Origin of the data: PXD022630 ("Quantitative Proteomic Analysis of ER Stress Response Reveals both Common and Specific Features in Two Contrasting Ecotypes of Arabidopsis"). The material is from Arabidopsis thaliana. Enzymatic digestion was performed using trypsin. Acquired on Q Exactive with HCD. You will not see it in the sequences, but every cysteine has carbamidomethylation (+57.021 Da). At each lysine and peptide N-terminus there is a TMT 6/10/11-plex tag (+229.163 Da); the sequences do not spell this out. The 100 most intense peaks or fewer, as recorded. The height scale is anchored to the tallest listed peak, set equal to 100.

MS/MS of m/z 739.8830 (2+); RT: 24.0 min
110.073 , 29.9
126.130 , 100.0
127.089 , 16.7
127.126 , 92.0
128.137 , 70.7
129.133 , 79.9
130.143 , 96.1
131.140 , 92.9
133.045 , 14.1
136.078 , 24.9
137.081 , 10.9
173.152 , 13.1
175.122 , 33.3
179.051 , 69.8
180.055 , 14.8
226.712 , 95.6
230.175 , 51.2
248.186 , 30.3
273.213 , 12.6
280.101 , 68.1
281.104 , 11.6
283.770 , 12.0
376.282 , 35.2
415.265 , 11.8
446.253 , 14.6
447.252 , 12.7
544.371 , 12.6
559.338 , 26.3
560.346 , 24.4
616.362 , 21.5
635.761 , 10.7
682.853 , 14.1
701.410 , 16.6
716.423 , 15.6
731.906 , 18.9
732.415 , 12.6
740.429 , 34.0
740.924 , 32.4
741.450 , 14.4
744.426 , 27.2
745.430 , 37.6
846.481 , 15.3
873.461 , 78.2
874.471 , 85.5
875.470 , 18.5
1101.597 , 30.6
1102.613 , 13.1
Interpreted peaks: 179.051 = y1 | 280.101 = y2 | 446.253 = b2 | 559.338 = b3 | 616.362 = b4 | 744.426 = b5 | 873.461 = b6 | 716.423 = a5 | 133.045 = Imm-C(cam) | 230.175 = tag ion | 126.130 = tag reporter | 127.126 = tag reporter | 128.137 = tag reporter | 129.133 = tag reporter | 130.143 = tag reporter | 131.140 = tag reporter | 180.055 = y1 iso1 | 281.104 = y2 iso1 | 874.471 = b6 iso1 | 875.470 = b6 iso2
Putative peptide: DTLGQEINVTC
P(correct): 0.99
Mods: only the fixed ones
Chemical formula: C58[13C]4H104N15[15N]O23S
Precursor mass error: +15.5 ppm
From protein: ATP synthase subunit beta, chloroplastic (atpB, P19366)
Protein's organism: Arabidopsis thaliana
Precursor neutral mass: 1477.751 Da
Termini: one end was not made by the enzyme
Residues the ladder does not order: D1-T2, I7-V9